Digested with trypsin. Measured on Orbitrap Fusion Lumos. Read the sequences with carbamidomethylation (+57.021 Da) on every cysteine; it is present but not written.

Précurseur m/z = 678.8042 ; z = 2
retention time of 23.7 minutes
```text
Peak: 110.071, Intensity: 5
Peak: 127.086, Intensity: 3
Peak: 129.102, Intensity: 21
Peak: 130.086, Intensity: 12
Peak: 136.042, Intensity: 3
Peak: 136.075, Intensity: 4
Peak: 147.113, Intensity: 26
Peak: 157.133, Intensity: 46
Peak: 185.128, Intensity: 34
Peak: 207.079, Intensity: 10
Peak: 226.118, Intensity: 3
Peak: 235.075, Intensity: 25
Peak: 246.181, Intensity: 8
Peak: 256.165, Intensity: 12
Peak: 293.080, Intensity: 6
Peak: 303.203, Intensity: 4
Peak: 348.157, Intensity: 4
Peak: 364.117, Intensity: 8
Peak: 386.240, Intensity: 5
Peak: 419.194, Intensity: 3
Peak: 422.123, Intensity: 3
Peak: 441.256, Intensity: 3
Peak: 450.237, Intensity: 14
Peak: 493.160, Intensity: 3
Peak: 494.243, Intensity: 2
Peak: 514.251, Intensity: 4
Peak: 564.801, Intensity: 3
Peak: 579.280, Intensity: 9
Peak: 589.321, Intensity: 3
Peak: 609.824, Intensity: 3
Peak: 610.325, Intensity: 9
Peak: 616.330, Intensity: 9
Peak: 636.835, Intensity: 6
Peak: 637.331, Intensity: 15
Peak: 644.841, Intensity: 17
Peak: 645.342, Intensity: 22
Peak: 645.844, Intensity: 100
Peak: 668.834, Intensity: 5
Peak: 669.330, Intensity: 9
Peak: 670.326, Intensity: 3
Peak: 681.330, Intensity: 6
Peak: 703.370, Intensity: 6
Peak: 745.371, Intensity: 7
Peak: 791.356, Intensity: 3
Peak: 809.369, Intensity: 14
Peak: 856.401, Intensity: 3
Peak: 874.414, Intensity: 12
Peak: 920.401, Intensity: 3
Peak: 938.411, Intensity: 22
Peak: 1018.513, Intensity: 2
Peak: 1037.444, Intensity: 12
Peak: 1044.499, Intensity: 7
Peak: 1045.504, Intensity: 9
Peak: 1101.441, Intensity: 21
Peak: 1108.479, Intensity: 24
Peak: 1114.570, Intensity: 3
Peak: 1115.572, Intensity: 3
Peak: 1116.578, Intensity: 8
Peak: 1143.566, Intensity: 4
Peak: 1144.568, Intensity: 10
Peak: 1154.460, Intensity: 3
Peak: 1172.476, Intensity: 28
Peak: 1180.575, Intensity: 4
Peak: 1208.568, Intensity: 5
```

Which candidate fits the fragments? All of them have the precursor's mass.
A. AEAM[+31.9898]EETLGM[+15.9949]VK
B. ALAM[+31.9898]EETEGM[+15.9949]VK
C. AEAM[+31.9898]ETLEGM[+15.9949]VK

Answer: B (ALAM[+31.9898]EETEGM[+15.9949]VK). How many b and y ions does each candidate match? 3 for A, 11 for B and 4 for C.

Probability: 90%
What each peak is: 129.10 -> y1-18, 130.09 -> y1-17, 147.11 -> y1, 157.13 -> a2, 185.13 -> b2, 246.18 -> y2, 256.17 -> b3, 348.16 -> internal LAM[+31.9898], 364.12 -> internal AM[+31.9898]E, 386.24 -> y4-64, 419.19 -> b4, 422.12 -> internal M[+31.9898]EE, 450.24 -> y4, 493.16 -> internal AM[+31.9898]EE, 579.28 -> y5, 616.33 -> y6-64, 745.37 -> y7-64, 791.36 -> y7-18, 809.37 -> y7, 874.41 -> y8-64, 920.40 -> y8-18, 938.41 -> y8, 1037.44 -> y9-64, 1101.44 -> y9, 1108.48 -> y10-64, 1154.46 -> y10-18, 1172.48 -> y10